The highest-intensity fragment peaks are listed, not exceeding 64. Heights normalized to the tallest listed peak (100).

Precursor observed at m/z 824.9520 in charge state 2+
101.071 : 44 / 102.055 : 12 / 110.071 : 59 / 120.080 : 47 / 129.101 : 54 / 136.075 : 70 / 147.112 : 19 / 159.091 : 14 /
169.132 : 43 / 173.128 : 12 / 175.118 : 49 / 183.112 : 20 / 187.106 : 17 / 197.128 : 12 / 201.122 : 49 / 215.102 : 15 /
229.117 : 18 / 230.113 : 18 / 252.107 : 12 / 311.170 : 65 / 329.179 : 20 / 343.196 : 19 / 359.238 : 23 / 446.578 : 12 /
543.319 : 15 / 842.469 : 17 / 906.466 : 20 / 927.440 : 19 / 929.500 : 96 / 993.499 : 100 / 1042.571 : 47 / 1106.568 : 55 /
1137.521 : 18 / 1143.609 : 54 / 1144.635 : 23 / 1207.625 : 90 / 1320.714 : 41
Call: VTQLTLSSM[+15.9949]LAEAIR (confidence 99%)
Mods: oxidation on M9
Elemental formula: C70H125N19O24S
Monoisotopic mass: 1647.8866 Da
Mass error: +1.8 ppm
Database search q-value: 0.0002
Protein match: Ribose-phosphate pyrophosphokinase (prs, Q9KQ22)
Residues: 287-301
Taxon: Vibrio cholerae
Observed mass: 1647.889 Da
Residues whose order the peaks leave open: V1-T2, S8-E12, A13-I14
Fragment assignments: 101.07 [imm Q] | 102.06 [imm E] | 173.13 [a2] | 175.12 [y1] | 183.11 [b2-H2O] | 201.12 [b2] | 230.11 [internal TQ] | 311.17 [b3-H2O] | 329.18 [b3] | 343.20 [internal TQL] | 359.24 [y3] | 842.47 [y8-CH4SO] | 906.47 [y8] | 929.50 [y9-CH4SO] | 993.50 [y9] | 1106.57 [y10] | 1143.61 [b11-H2O] | 1207.63 [y11] | 1320.71 [y12]

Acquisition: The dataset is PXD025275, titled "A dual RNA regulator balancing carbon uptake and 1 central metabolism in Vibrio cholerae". Sample organism: Vibrio cholerae O1 biovar El Tor str. N16961. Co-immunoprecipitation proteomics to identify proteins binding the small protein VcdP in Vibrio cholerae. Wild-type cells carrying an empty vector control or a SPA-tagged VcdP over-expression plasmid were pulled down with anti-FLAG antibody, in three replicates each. Conditions of this sample: material: cell lysate immunoprecipitate; genotype: wild type with SPA-tagged vcdP over-expression plasmid; treatment: anti-FLAG pull-down; medium: LB; time: mid-log phase. The proteins had been digested by trypsin. Fragment spectra were generated by HCD and measured on Q Exactive Plus.